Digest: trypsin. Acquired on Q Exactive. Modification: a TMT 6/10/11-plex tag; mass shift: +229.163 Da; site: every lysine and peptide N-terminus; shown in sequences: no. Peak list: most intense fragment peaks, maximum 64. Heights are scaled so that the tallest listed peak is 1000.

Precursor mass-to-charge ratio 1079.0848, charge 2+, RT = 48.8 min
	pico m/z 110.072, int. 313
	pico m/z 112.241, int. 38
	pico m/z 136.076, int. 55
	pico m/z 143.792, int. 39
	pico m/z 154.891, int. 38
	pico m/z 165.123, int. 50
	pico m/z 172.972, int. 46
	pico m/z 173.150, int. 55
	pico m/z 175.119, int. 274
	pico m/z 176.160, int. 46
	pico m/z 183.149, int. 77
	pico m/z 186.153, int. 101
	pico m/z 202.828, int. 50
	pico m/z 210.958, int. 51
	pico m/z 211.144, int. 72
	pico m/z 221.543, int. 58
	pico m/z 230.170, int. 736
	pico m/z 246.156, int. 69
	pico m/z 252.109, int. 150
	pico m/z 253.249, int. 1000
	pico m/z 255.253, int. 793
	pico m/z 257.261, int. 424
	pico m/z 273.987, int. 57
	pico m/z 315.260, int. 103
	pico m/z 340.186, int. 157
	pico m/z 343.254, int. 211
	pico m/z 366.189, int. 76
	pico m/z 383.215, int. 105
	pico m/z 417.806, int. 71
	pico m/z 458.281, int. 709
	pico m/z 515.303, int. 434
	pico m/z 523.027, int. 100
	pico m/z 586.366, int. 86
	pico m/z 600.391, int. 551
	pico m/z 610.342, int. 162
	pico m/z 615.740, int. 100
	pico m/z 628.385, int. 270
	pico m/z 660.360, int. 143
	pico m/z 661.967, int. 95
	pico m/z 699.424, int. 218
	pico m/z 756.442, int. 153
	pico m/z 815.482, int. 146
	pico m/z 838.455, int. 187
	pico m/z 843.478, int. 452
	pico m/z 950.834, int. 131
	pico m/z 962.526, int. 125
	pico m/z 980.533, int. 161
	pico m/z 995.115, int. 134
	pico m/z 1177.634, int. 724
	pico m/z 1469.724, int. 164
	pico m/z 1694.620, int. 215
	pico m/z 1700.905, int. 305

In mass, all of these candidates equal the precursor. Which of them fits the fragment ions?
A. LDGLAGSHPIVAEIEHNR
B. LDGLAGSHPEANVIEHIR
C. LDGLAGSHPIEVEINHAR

C, which is LDGLAGSHPIEVEINHAR. Matched b and y ions by option: 10 for A, 10 for B and 15 for C.

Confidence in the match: 0.99
Peak assignments:
mz,ion
110.072,immonium H
175.119,y1
183.149,internal PI-28
211.144,internal PI
230.170,cleaved tag
246.156,y2
252.109,internal NH
315.260,a1
340.186,internal PIE
343.254,b1
366.189,y3-17
383.215,y3
458.281,b2
515.303,b3
600.391,a4
610.342,y5
628.385,b4
660.360,b11^2+
699.424,b5
756.442,b6
815.482,a7
838.455,y7
843.478,b7
962.526,b8-18
980.533,b8
1177.634,y10